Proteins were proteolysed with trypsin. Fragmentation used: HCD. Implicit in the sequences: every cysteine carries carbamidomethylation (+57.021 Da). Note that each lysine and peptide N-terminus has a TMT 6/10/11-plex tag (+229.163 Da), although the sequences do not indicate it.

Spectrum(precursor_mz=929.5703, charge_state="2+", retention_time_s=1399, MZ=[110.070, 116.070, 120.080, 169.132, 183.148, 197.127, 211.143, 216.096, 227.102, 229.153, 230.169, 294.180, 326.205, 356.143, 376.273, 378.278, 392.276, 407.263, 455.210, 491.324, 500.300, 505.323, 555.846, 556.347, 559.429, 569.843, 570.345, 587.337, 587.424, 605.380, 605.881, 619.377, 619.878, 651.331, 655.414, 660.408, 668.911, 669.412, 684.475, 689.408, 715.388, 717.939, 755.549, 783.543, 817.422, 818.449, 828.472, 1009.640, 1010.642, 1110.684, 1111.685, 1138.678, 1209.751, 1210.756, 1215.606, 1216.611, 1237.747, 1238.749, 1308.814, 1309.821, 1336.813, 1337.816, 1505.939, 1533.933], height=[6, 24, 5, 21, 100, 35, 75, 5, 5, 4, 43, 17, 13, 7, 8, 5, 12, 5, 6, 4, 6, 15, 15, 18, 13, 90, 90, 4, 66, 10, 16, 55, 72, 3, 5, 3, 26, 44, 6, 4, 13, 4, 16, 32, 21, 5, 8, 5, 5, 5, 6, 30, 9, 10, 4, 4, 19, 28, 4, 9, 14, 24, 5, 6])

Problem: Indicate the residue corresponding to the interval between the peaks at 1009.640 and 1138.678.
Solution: Here the gap is 129.038, a match for glutamate (E) with its residue mass of 129.043.

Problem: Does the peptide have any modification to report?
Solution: None.

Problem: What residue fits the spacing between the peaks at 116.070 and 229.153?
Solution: The match is leucine or isoleucine (L/I): gap 113.083, residue mass 113.084.

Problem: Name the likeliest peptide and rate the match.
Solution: KPVPEEVVPVPIP - 99%

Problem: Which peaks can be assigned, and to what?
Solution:
116.070 → y1
211.143 → y2-H2O
229.153 → y2
230.169 → tag ion
294.180 → internal PVP
326.205 → y3
356.143 → internal PEE
407.263 → y4-H2O
455.210 → internal VPEE
559.429 → a1
569.843 → b6^2
570.345 → b6^2 13C
587.424 → b1
619.377 → b7^2
619.878 → b7^2 13C
651.331 → internal PVPEEV
668.911 → b8^2
684.475 → b2
755.549 → a3
783.543 → b3
1009.640 → b5
1010.642 → b5 13C
1110.684 → a6
1111.685 → a6 13C
1138.678 → b6
1209.751 → a7
1210.756 → a7 13C
1237.747 → b7
1238.749 → b7 13C
1308.814 → a8
1336.813 → b8

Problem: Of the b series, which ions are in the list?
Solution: b1, b2, b3, b5, b6, b7 and b8.